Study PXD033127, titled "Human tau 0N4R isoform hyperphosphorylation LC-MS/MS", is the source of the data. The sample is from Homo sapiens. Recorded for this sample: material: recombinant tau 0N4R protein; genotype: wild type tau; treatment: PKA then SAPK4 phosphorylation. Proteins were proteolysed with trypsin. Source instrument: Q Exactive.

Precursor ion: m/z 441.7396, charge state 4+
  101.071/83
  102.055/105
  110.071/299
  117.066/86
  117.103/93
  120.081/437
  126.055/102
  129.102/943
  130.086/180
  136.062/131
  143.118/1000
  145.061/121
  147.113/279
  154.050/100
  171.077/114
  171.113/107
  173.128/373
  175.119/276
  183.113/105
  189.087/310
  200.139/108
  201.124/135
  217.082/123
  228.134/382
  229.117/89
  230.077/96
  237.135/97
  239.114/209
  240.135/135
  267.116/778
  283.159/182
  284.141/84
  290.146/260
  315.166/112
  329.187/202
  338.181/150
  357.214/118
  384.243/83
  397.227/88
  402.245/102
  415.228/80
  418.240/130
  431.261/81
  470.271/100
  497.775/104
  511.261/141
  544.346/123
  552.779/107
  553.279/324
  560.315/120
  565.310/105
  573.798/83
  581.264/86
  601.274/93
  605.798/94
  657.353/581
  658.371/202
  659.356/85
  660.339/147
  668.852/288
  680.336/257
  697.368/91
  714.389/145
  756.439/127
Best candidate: [Carbamidomethyl]-IGSLDNITHVPGGGNKK, moderate, 80%; something else, very low, 20%
Precursor neutral mass: 1762.929 Da
Peak annotations: 143.118 a1, 129.102 y1-H2O, 228.134 b2, 110.071 imm(H), 668.852 y13^2, 147.113 y1, 329.187 y7^2, 130.086 y1-NH3, 338.181 int(THV), 660.339 y13-NH3^2, 511.261 int(PGGGNK), 756.439 y8, 560.315 y6, 315.166 b3, 200.139 a2, 171.113 b1, 497.775 y10^2